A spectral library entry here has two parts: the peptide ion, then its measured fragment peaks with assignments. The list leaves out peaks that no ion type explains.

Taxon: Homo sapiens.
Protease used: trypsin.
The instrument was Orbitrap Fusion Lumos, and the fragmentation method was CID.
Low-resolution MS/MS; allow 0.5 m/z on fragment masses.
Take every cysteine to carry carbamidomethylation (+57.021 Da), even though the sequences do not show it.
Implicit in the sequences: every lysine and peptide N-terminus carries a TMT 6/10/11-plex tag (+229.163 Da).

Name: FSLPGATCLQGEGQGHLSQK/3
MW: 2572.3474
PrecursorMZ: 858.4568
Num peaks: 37
359.14 30 y1-17
376.22 33 y1
464.22 29 b2
504.39 28 y2
542.25 29 y8^2
549.35 19 a3
559.35 12 b3-18
577.32 100 b3
578.28 50 b3 isotope
591.39 90 y3
635.37 39 y10^2
681.41 17 b11^2
704.43 76 y4
731.47 16 b5
802.41 30 b6
829.36 35 b14-18^2
835.92 16 y13^2
841.44 28 y5
898.57 57 y6
903.52 25 b7
935.48 73 b16^2
990.15 19 y17-18^2
991.92 43 b17^2
999.10 96 y17^2
1026.57 19 y7
1035.57 18 b18^2
1063.46 28 b8
1083.51 34 y8
1099.17 28 y19^2
1176.56 24 b9
1269.64 41 y10
1304.60 40 b10
1305.59 12 b10 isotope
1397.69 11 y11
1490.70 37 b12
1675.79 12 b14
1732.80 12 b15
Confidence: 99%

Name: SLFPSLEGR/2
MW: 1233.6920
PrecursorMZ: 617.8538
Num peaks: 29
215.05 5 y2-17
232.12 42 y2
289.17 4 a1
317.14 17 b1
344.23 2 y3-17
402.28 7 a2
412.27 3 b2-18
430.24 24 b2
474.27 4 y4
549.37 11 a3
559.27 3 b3-18
577.36 77 b3
608.91 57 prec-18^2
640.34 3 y6-18
641.32 4 y6-17
658.35 47 y6
659.36 3 y6 isotope
743.43 10 b5-18
761.43 17 b5
805.36 32 y7
846.50 4 a6
856.42 5 b6-18
874.52 21 b6
918.49 22 y8
975.52 7 a7
985.54 3 b7-18
1003.57 100 b7
1004.63 4 b7 isotope
1060.57 13 b8
Confidence: 99%